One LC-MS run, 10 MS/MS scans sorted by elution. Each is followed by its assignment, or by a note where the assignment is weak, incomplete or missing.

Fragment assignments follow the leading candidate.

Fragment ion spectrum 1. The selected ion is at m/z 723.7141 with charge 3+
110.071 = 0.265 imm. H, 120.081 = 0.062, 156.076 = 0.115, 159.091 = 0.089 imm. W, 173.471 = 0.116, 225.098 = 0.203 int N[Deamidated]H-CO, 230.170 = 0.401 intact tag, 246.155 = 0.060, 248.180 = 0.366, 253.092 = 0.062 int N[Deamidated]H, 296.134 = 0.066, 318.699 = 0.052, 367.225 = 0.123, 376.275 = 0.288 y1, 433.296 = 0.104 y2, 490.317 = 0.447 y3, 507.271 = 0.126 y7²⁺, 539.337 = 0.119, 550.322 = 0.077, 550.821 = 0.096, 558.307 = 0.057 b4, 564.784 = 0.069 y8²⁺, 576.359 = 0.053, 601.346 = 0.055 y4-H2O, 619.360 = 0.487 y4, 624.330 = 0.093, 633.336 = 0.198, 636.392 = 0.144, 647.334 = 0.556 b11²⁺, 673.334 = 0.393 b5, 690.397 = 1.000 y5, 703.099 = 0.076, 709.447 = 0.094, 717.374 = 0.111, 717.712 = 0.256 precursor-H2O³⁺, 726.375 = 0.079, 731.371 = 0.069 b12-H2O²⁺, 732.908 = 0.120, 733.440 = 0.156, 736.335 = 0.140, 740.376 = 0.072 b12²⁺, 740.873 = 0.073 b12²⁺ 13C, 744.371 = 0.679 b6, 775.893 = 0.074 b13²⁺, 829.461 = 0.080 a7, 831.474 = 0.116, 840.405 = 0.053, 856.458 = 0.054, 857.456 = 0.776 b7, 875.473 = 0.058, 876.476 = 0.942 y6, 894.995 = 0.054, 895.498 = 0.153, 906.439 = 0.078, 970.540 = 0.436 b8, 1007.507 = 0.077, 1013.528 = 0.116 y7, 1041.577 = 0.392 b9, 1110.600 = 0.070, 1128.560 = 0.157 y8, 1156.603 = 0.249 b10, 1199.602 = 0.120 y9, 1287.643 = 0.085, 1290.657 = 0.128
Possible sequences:
  [TMT6plex]-AGAEDAILAN[Deamidated]HWAEGGK[TMT6plex] (prob. 0.99)
Molecular formula: C90[13C]8H151N23[15N]2O30 | Bond coverage: 13 of 16 | Protein match: C-1-tetrahydrofolate synthase, cytoplasmic (CTHT_0045900, G0S9H4) | Organism: Chaetomium thermophilum

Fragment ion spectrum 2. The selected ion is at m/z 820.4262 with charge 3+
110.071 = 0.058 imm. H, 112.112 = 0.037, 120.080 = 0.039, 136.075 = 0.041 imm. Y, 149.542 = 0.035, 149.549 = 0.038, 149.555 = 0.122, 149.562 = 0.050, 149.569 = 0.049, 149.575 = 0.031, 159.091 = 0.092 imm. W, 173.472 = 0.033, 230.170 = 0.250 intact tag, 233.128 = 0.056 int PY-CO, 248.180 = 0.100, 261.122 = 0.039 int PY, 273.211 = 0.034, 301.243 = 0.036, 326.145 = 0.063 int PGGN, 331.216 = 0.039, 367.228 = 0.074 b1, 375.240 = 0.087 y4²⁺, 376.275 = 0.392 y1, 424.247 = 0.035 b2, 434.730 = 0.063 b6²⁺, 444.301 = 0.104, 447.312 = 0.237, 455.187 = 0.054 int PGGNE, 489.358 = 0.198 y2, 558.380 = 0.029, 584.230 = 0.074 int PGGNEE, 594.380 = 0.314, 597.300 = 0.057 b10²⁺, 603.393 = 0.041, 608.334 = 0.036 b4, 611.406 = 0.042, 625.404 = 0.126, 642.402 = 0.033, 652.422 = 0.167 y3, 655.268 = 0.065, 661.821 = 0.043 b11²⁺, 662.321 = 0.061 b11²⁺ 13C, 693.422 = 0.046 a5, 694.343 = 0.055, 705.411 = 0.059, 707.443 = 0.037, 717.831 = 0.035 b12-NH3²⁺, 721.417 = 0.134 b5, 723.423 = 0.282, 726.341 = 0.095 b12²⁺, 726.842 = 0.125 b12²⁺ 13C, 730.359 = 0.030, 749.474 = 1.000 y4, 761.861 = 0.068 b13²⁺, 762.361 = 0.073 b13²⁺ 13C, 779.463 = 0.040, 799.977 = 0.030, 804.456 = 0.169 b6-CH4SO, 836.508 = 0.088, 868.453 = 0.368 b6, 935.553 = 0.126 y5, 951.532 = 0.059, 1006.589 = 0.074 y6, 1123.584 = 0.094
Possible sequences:
  [TMT6plex]-HGPSLM[Oxidation]PGGNEEAWPYIK[TMT6plex] via the M+2 peak (prob. 0.99)
Molecular formula: C106[13C]8H171N25[15N]2O31S | Bond coverage: 13 of 17 | Protein match: 6-phosphogluconate dehydrogenase, decarboxylating (CTHT_0060270, G0SEZ8) | Organism: Chaetomium thermophilum

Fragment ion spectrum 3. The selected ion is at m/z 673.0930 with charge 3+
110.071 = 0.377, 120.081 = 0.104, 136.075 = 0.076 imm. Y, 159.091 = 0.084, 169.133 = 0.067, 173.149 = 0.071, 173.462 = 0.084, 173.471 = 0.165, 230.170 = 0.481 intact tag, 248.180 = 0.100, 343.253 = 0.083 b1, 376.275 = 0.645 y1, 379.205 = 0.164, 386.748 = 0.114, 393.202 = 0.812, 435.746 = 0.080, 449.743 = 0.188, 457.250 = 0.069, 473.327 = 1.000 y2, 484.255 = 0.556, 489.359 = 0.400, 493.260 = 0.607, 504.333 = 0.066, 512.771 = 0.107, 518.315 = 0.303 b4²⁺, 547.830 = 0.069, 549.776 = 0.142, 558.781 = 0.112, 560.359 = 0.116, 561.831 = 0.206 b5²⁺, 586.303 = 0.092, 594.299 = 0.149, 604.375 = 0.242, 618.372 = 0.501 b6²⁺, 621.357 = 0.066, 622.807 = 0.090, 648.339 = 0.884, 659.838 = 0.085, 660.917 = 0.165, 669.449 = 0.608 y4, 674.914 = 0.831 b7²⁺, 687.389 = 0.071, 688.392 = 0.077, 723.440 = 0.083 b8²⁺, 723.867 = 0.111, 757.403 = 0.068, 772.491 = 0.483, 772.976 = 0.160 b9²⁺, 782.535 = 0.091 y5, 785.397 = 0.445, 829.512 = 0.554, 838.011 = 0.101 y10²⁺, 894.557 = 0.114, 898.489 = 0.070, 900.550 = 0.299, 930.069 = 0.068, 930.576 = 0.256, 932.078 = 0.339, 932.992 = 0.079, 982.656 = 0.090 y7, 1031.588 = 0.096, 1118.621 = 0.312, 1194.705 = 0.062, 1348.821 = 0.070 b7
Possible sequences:
  [TMT6plex]-IYK[TMT6plex]D[Carbamidomethyl]SLLPVPK[TMT6plex] (prob. 0.75)
  another sequence or form (prob. 0.25)

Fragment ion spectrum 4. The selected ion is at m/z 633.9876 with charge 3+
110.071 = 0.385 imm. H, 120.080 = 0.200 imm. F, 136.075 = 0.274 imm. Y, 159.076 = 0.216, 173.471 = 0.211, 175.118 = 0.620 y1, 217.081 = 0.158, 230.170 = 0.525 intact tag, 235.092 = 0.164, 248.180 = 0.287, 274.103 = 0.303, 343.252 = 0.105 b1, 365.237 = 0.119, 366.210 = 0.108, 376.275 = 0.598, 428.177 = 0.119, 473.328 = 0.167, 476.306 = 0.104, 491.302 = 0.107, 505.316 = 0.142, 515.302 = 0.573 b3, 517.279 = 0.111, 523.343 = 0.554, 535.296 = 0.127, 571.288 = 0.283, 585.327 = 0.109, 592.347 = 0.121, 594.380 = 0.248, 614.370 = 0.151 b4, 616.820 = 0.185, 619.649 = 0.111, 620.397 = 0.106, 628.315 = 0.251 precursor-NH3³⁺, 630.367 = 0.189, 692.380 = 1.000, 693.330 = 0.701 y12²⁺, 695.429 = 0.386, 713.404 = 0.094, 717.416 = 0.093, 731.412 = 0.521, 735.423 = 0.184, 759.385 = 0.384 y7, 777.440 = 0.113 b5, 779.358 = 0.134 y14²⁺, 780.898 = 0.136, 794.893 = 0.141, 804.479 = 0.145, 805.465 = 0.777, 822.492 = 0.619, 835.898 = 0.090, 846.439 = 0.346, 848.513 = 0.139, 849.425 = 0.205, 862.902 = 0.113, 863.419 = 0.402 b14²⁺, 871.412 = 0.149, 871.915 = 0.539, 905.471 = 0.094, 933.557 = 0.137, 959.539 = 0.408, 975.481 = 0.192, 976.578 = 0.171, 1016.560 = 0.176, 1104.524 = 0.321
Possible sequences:
  [TMT6plex]-LGDVYINDAFGTAHR with a sodium ion in place of a proton (+21.982 Da); the site is not settled (prob. 0.40)
  another sequence or form (prob. 0.60)

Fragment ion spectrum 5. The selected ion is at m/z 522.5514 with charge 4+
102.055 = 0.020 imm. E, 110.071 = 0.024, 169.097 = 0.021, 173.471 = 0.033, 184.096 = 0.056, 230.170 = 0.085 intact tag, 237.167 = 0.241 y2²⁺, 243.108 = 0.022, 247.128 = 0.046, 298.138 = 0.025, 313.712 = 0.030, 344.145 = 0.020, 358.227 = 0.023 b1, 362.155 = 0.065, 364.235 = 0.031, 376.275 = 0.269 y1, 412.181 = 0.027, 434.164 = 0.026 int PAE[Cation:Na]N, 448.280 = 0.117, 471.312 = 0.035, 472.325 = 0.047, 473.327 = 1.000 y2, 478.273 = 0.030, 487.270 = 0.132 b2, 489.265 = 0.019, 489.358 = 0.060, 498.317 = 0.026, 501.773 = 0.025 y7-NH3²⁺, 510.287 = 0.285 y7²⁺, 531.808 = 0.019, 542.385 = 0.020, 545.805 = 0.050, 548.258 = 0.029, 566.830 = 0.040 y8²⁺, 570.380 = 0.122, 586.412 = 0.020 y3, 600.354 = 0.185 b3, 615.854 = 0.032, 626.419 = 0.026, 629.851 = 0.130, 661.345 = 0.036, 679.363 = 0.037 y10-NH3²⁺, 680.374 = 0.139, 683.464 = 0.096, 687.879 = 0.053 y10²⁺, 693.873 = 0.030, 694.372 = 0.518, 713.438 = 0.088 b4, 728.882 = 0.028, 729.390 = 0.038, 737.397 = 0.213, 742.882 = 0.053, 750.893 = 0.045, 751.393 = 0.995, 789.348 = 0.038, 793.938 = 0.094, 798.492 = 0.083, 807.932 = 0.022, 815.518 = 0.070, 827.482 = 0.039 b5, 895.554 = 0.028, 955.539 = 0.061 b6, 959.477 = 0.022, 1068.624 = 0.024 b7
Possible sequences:
  [TMT6plex]-QELLNQIPAENLPK[TMT6plex], carrying a sodium ion in place of a proton (+21.982 Da) at an undetermined site (prob. 0.90)
Protein match: CRAL-TRIO domain-containing protein (CTHT_0016350, G0S286) | Organism: Chaetomium thermophilum

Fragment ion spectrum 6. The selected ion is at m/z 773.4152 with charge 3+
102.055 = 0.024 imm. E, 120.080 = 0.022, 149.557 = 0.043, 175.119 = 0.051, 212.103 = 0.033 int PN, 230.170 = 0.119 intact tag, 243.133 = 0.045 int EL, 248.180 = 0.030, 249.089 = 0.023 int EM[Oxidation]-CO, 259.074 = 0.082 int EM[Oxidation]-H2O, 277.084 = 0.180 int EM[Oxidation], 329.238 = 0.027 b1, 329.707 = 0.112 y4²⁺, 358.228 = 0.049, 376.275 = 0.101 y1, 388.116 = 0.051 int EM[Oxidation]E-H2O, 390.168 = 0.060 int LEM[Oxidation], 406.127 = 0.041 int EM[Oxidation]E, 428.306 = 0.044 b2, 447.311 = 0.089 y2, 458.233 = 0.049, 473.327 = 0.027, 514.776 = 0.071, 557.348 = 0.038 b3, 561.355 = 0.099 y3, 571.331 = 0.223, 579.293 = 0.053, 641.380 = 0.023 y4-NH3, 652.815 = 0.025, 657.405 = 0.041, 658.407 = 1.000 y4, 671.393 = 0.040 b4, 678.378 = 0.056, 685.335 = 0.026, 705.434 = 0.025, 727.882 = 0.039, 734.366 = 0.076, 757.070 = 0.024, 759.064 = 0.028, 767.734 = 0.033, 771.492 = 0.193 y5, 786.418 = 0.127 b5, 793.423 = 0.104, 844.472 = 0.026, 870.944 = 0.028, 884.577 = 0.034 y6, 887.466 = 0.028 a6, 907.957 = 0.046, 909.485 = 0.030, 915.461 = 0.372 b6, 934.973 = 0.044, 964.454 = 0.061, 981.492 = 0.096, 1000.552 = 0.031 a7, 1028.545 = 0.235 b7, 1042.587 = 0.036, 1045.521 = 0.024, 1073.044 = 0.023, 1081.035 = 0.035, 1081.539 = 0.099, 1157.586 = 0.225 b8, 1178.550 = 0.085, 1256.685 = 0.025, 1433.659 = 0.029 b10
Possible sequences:
  [TMT6plex]-VVENDELEM[Oxidation]EIIPNAK[TMT6plex] via the M+1 peak (prob. 0.99)
Molecular formula: C95[13C]8H171N21[15N]2O34S | Bond coverage: 14 of 15 | Protein match: UTP--glucose-1-phosphate uridylyltransferase (CTHT_0053750, G0SBJ0) | Organism: Chaetomium thermophilum

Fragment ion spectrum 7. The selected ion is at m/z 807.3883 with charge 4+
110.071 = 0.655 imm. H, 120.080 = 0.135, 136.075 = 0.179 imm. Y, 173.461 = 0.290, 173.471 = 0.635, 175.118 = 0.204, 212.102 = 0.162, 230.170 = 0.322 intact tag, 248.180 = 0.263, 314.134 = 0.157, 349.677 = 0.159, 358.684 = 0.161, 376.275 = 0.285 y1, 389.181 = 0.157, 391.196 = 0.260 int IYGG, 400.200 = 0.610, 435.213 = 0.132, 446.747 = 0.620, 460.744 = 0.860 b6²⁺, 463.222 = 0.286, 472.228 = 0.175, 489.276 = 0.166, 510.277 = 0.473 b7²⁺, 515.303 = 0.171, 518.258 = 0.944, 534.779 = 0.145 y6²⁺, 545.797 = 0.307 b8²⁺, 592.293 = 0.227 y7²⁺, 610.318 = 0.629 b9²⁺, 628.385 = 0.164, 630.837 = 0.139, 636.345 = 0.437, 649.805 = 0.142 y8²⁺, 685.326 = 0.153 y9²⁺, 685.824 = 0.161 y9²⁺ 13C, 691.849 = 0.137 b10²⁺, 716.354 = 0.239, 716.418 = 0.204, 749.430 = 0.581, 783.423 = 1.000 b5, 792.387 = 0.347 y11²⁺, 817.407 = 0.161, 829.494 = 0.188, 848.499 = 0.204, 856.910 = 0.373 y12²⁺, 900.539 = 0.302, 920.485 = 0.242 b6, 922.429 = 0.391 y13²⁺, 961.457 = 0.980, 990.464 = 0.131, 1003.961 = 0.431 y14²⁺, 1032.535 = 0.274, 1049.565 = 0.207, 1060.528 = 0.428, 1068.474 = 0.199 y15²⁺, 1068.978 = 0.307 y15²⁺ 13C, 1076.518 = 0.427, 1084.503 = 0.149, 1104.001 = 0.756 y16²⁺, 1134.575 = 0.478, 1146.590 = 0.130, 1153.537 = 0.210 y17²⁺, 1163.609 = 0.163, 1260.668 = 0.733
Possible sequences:
  [TMT6plex]-YIYGGHVAEYMETLADDDEERYK[TMT6plex] via the M+1 peak (prob. 0.99)
Molecular formula: C138[13C]8H215N31[15N]2O47S | Bond coverage: 13 of 22 | Protein match: Large ribosomal subunit protein uL18 (HT_0063640, G0SEG2) | Organism: Chaetomium thermophilum

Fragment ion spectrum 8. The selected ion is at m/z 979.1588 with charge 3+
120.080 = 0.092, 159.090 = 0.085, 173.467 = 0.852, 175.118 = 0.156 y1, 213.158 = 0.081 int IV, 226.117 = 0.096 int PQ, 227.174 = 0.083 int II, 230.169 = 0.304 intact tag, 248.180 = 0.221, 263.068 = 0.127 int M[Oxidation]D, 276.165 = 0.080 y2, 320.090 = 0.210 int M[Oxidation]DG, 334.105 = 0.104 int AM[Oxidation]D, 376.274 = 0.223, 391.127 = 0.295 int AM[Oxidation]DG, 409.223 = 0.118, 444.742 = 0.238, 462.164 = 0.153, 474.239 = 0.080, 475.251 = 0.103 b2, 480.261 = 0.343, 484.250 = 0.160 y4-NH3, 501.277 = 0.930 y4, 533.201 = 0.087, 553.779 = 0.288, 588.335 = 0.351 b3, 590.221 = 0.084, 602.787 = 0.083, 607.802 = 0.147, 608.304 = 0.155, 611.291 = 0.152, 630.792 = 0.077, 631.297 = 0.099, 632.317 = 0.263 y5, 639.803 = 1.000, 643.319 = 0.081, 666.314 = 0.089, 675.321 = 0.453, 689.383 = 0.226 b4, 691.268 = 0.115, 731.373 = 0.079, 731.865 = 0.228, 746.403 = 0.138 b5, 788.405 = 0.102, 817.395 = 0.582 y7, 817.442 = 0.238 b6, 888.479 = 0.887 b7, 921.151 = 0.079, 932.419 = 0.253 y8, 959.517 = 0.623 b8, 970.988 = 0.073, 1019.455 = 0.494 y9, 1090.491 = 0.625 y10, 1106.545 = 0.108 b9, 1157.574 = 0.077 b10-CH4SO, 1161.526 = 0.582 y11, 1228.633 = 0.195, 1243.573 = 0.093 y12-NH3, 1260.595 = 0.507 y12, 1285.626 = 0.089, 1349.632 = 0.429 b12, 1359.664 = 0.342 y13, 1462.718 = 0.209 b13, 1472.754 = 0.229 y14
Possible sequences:
  [TMT6plex]-NMITGAAAM[Oxidation]DGAIIVVAASDGQMPQTR via the M+1 peak (prob. 0.99)
Molecular formula: C119[13C]4H209N34[15N]O41S3 | Bond coverage: 21 of 26 | Protein match: Elongation factor Tu (CTHT_0065730, G0SGB5) | Organism: Chaetomium thermophilum

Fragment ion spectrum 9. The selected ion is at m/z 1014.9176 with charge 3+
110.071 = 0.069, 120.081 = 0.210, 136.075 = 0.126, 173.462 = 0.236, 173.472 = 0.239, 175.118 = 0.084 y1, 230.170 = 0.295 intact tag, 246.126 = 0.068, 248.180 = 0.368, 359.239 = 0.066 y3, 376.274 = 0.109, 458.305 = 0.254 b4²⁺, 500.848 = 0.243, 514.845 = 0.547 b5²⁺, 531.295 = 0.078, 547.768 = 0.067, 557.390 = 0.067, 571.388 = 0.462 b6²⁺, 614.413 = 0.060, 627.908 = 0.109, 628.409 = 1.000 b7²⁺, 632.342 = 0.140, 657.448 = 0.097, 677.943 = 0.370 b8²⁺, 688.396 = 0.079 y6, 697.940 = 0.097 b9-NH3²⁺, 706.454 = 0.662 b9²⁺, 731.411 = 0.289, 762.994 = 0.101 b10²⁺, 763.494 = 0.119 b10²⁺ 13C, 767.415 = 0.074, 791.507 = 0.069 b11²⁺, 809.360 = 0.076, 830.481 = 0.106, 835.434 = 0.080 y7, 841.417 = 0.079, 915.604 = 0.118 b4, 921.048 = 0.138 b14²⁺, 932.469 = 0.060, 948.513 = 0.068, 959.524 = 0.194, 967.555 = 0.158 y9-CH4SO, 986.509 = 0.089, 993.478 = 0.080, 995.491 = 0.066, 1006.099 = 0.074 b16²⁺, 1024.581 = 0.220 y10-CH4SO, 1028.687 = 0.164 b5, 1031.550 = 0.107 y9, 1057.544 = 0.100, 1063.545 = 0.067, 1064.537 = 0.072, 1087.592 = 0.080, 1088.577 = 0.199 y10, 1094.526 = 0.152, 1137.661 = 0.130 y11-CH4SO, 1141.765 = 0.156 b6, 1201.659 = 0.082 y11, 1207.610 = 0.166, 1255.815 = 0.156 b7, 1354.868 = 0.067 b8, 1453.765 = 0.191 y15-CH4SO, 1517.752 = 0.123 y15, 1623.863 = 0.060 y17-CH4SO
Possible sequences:
  [TMT6plex]-K[TMT6plex]LTNIINVGIGGSDLGPVM[Oxidation]VTEALR via the M+1 peak (prob. 0.99)
Molecular formula: C128[13C]8H235N33[15N]2O40S | Bond coverage: 15 of 24 | Protein match: Glucose-6-phosphate isomerase (CTHT_0035120, G0S6P5) | Organism: Chaetomium thermophilum

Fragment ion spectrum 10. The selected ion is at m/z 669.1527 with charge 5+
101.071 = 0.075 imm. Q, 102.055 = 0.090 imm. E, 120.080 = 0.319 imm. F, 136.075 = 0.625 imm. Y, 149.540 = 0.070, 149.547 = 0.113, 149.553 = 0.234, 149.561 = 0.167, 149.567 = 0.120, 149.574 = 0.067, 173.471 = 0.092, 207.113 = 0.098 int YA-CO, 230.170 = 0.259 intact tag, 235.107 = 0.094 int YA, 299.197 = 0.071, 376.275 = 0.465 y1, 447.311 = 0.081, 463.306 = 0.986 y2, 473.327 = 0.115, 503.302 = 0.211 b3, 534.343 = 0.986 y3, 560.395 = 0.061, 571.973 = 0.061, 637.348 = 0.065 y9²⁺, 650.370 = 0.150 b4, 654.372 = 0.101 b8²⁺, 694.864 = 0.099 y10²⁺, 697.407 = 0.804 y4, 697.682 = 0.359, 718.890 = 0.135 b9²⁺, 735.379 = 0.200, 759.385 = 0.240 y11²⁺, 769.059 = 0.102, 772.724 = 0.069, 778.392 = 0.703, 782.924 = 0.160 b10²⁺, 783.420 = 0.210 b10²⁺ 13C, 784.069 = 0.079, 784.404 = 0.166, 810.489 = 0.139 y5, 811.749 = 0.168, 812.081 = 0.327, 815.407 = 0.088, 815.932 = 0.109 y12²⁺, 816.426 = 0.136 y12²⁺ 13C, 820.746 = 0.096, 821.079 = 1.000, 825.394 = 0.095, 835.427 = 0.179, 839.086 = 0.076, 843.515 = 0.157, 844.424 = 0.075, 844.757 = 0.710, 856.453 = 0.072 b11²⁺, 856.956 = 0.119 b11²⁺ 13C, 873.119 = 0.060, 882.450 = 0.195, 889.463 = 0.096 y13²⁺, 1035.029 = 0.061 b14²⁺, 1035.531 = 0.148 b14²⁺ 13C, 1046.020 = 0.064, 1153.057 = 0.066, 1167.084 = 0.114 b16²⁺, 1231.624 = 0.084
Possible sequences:
  [TMT6plex]-ATTFEGNK[TMT6plex]EQFLEDLEQALYASK[TMT6plex] with a sodium ion in place of a proton (+21.982 Da); the site is not settled (prob. 0.90)
Protein match: 6-phosphogluconate dehydrogenase, decarboxylating (CTHT_0060270, G0SEZ8) | Organism: Chaetomium thermophilum

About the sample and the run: The analysed material came from Thermochaetoides thermophila. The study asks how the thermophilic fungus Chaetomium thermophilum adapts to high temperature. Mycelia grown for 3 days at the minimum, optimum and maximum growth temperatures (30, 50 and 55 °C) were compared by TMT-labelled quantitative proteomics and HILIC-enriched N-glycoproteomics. Recorded for this sample: strain: CGMCC 3.17990; material: mycelium; medium: CCM medium; time: 3 days growth; temperature: 30, 50 and 55 °C mixed in one TMT set; fraction: 6. Digestion was done with trypsin. The spectra come from Q Exactive Plus, and fragmentation was by HCD.